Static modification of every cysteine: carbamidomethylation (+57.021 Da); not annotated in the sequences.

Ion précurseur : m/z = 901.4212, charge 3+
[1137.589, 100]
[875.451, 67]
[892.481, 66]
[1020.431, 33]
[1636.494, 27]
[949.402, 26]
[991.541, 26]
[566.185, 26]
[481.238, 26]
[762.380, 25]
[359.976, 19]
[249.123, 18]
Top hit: LHDVSQLVVNASNSSMANSDEQSNR - weak, 60%
Precursor neutral mass: 2701.242 Da
Peak labels:
m/z 875.451: b8-NH3
m/z 892.481: b8
m/z 949.402: y8
m/z 991.541: b9
m/z 1020.431: y9

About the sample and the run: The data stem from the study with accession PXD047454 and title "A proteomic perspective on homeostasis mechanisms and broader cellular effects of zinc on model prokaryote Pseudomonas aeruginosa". The sample comes from Pseudomonas aeruginosa PAO1. Sample details: material: cells; medium: M9 minimal medium; time: 16 h (mid-log phase). Proteolysis was carried out with trypsin. These spectra were measured on Q Exactive.